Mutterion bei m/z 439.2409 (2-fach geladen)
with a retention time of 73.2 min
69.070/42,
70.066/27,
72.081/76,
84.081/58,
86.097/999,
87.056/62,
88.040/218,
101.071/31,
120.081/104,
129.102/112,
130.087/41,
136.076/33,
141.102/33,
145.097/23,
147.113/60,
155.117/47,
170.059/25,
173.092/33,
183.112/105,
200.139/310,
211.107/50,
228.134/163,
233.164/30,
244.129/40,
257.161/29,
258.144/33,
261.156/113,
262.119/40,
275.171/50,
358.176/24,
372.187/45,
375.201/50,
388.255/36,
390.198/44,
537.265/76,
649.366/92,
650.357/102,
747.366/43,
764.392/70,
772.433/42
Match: INLFENK (confidence 0.50); or LNLFENK (confidence 0.50)
Measured neutral mass: 876.467 Da
Fragment assignments under the best match: 147.113 is y1, 261.156 is y2, 390.198 is y3, 537.265 is y4, 764.392 is y6, 228.134 is b2, 129.102 is y1-H2O, 130.087 is y1-NH3, 244.129 is y2-NH3, 372.187 is y3-H2O, 747.366 is y6-NH3, 211.107 is b2-NH3, 200.139 is a2, 375.201 is int. NLF, 84.081 is Imm-K-NH3, 86.097 is Imm-L/I, 87.056 is Imm-N, 120.081 is Imm-F

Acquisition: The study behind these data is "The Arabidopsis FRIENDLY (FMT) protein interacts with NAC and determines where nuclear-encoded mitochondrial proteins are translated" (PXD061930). The sample comes from Arabidopsis thaliana. Sample conditions: material: seedlings; time: 8 days growth, 6 h biotin labelling; medium: liquid medium; extract: streptavidin-purified biotinylated proteins, on-bead trypsin digest. Proteolysis: trypsin. The instrument in this experiment was Q Exactive Plus.